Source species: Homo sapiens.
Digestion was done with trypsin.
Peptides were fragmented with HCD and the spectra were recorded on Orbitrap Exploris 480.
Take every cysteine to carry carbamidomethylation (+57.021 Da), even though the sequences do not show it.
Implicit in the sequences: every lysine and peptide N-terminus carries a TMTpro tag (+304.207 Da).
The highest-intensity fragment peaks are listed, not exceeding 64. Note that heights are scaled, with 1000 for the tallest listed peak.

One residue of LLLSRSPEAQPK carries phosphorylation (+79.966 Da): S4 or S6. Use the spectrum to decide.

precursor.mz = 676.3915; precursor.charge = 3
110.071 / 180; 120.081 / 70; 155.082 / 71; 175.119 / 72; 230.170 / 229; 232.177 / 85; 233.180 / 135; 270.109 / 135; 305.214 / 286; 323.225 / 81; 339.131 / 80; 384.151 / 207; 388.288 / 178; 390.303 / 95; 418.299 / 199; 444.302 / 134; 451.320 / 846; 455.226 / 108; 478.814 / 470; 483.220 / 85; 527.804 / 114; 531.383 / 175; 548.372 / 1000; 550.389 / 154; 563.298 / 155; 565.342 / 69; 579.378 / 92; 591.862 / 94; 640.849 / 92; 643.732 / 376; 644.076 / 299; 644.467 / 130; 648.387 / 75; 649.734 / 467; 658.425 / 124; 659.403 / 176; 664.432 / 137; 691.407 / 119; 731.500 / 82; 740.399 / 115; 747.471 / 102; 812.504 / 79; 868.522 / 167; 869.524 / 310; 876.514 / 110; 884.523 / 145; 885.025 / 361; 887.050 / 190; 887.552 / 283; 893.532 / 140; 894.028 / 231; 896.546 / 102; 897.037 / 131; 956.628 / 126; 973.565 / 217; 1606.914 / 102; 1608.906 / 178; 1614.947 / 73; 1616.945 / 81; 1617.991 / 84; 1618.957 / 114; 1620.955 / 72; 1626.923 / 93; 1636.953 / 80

The modification must be on S6, not on S4, to fit b5^2+ at 444.302 and b4 at 731.500. The site is S6, and the peptide is written LLLSRS[Phospho]PEAQPK.

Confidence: 99%
Peak labels: y1 +K (451.320), y2 +P (548.372), y4 +AQ (747.471), y5 +E (876.514), y6 +P (973.565), b1 +L (418.299), b2 +L (531.383), b3 +L (644.467), b4 +S (731.500), b5^2+ +R (444.302), b6^2+ +S[Phospho] (527.804), b8^2+ +PE (640.849), b10^2+ +AQ (740.399), y3-H2O (658.425), y3-NH3 (659.403), b6-H3PO4 (956.628), b6-H3PO4^2+ (478.814), b8-H3PO4^2+ (591.862), b10-H3PO4^2+ (691.407), a1 (390.303), p-H3PO4^3+ (643.732), intact tag (305.214)